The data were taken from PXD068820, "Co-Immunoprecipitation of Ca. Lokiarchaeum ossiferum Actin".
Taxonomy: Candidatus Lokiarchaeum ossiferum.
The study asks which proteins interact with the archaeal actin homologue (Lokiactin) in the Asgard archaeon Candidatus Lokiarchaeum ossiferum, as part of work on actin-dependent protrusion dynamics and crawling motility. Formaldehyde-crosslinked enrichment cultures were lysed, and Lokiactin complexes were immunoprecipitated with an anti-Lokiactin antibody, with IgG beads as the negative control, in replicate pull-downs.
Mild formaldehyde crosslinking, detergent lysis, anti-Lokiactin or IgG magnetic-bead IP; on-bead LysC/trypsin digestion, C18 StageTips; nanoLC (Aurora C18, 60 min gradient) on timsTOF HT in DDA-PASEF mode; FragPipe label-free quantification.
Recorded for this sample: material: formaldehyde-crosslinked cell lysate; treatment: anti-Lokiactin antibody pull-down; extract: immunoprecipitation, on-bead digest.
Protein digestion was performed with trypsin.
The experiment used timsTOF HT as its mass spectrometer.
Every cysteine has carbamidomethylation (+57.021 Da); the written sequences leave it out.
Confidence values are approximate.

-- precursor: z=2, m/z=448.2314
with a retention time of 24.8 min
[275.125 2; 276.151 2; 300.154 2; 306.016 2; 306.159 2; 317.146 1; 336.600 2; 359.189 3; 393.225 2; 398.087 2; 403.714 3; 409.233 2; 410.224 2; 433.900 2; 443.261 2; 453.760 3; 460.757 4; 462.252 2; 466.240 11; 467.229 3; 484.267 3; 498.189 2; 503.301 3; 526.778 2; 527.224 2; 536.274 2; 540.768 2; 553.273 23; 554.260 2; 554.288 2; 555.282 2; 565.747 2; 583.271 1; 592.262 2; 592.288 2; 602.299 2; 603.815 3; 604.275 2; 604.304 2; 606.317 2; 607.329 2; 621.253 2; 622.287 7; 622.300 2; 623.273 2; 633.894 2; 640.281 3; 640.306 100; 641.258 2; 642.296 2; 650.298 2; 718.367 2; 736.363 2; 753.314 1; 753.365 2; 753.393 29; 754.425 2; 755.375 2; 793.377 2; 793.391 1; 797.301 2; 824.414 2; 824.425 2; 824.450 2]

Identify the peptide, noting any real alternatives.
1. AAISSGSFR, secure

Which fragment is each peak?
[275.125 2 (?); 276.151 2 (?); 300.154 2 (?); 306.016 2 (?); 306.159 2 (?); 317.146 1 (?); 336.600 2 (?); 359.189 3 (?); 393.225 2 (?); 398.087 2 (?); 403.714 3 (y8-H2O++); 409.233 2 (?); 410.224 2 (?); 433.900 2 (?); 443.261 2 (?); 453.760 3 (?); 460.757 4 (?); 462.252 2 (?); 466.240 11 (y4); 467.229 3 (?); 484.267 3 (?); 498.189 2 (?); 503.301 3 (?); 526.778 2 (?); 527.224 2 (?); 536.274 2 (?); 540.768 2 (?); 553.273 23 (y5); 554.260 2 (?); 554.288 2 (?); 555.282 2 (?); 565.747 2 (?); 583.271 1 (?); 592.262 2 (?); 592.288 2 (?); 602.299 2 (?); 603.815 3 (?); 604.275 2 (?); 604.304 2 (?); 606.317 2 (?); 607.329 2 (?); 621.253 2 (?); 622.287 7 (?); 622.300 2 (y6-H2O); 623.273 2 (y6-NH3); 633.894 2 (?); 640.281 3 (?); 640.306 100 (y6); 641.258 2 (?); 642.296 2 (?); 650.298 2 (?); 718.367 2 (?); 736.363 2 (y7-NH3); 753.314 1 (?); 753.365 2 (?); 753.393 29 (y7); 754.425 2 (?); 755.375 2 (?); 793.377 2 (?); 793.391 1 (?); 797.301 2 (?); 824.414 2 (?); 824.425 2 (y8); 824.450 2 (?)]

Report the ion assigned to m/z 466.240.
The ion observed at m/z 466.240 is y4. It represents the last 4 residues (GSFR), charge 1+.

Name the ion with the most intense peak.
m/z: 640.306 | Ion: y6 | Description: the last 6 residues (SSGSFR), charge 1+

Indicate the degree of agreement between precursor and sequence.
theoretical_mz=448.2352; error=-8.6 ppm.